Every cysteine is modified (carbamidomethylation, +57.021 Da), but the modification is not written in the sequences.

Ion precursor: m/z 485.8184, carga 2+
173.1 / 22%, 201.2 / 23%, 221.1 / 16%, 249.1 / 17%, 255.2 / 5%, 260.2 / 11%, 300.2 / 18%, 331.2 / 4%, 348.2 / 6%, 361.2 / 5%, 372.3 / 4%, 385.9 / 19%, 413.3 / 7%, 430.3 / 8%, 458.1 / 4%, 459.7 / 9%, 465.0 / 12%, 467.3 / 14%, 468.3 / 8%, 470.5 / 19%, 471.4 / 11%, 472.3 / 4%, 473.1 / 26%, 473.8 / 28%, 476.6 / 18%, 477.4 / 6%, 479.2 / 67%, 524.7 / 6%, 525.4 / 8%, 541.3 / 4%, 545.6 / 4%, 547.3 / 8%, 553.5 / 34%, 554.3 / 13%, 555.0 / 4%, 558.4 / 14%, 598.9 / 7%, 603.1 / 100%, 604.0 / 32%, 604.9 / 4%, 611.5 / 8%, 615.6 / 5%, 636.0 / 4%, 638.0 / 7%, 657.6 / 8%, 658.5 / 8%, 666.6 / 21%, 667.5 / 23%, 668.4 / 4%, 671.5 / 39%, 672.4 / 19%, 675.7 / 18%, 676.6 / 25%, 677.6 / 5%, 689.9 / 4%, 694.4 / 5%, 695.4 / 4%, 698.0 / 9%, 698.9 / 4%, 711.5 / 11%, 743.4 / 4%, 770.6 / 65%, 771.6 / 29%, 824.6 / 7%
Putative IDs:
* SLVLQVALK 99%
Modified residues: none; Chemical formula: C45H83N11O12; Calculated monoisotopic mass: 969.6223 Da; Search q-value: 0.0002; Taxon: Chlamydomonas reinhardtii; Order not shown by the fragments: S1-L2
Fragment matches:
173.1 / 22% [a2+], 201.2 / 23% [b2+], 221.1 / 16% [?], 249.1 / 17% [?], 255.2 / 5% [?], 260.2 / 11% [y2+], 300.2 / 18% [b3+], 331.2 / 4% [y3+], 348.2 / 6% [?], 361.2 / 5% [?], 372.3 / 4% [?], 385.9 / 19% [y7++], 413.3 / 7% [?], 430.3 / 8% [y4+], 458.1 / 4% [?], 459.7 / 9% [?], 465.0 / 12% [?], 467.3 / 14% [?], 468.3 / 8% [?], 470.5 / 19% [?], 471.4 / 11% [?], 472.3 / 4% [?], 473.1 / 26% [?], 473.8 / 28% [?], 476.6 / 18% [?], 477.4 / 6% [?], 479.2 / 67% [?], 524.7 / 6% [?], 525.4 / 8% [?], 541.3 / 4% [?], 545.6 / 4% [?], 547.3 / 8% [?], 553.5 / 34% [?], 554.3 / 13% [?], 555.0 / 4% [?], 558.4 / 14% [y5+], 598.9 / 7% [?], 603.1 / 100% [?], 604.0 / 32% [?], 604.9 / 4% [?], 611.5 / 8% [?], 615.6 / 5% [?], 636.0 / 4% [?], 638.0 / 7% [?], 657.6 / 8% [?], 658.5 / 8% [?], 666.6 / 21% [?], 667.5 / 23% [?], 668.4 / 4% [?], 671.5 / 39% [y6+], 672.4 / 19% [y6+ iso1], 675.7 / 18% [?], 676.6 / 25% [?], 677.6 / 5% [?], 689.9 / 4% [?], 694.4 / 5% [b7-NH3+], 695.4 / 4% [?], 698.0 / 9% [?], 698.9 / 4% [?], 711.5 / 11% [b7+], 743.4 / 4% [?], 770.6 / 65% [y7+], 771.6 / 29% [y7+ iso1], 824.6 / 7% [b8+]

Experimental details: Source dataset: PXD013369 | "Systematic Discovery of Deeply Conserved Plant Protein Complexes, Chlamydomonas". Sample organism: Chlamydomonas reinhardtii. Sample conditions: run type: fraction series; strain: UTEX 2337 (cell wall-less); material: whole cells; extract: nuclear extract (CelLytic PN kit); method: size exclusion fractionation (BioSep-SEC-s4000), Orbitrap Fusion; fraction: 27. The protein sample was treated with trypsin for digestion. Fragments were measured at unit resolution, so match them within 0.5 m/z.